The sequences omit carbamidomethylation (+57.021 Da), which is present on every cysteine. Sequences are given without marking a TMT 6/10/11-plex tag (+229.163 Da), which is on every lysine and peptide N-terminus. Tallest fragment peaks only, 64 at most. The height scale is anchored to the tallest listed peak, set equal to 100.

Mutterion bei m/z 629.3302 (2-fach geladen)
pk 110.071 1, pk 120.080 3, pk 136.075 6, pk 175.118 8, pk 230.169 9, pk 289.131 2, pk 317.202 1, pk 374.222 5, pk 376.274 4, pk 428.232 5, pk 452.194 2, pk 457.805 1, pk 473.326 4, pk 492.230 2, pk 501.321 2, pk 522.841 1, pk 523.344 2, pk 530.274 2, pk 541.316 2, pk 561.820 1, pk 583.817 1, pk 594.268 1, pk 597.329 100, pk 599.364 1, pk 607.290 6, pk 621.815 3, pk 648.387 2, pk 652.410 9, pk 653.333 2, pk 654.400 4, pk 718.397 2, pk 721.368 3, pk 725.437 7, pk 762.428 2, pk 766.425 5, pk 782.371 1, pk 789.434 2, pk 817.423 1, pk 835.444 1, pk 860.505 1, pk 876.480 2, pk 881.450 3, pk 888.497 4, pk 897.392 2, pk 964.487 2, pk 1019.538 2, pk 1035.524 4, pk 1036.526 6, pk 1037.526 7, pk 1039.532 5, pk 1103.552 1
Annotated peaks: 175.118: y1, 766.425: y6, 881.450: y7, 492.230: b2, 718.397: b4, 789.434: b5, 289.131: y2-NH3, 452.194: y3-NH3, 428.232: b2-CH4SO, 541.316: b3-CH4SO, 654.400: b4-CH4SO, 725.437: b5-CH4SO, 888.497: b6-CH4SO, 1019.538: b7-CH4SO, 597.329: precursor-CH4SO^2, 136.075: Y immonium, 230.169: cleaved tag
Sequence: M(+15.99)DILAYMR
Probability: 90%
Alternative assignments: none in contention
Modifications: oxidation on M1; Formula: C52[13C]4H93N12[15N]O15S2; Precursor mass error: -0.1 ppm; Explained intensity: 64%; Cleavages seen: 5 of 7; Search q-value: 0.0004; From protein: Glutathione peroxidase (GPX3, A0ABI7YDU6); Protein positions: 208-215; Stretches of unproven order: Y6-M7

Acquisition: The sample was obtained from Felis catus. Digestion: trypsin. The peptides were measured on Orbitrap Fusion Lumos.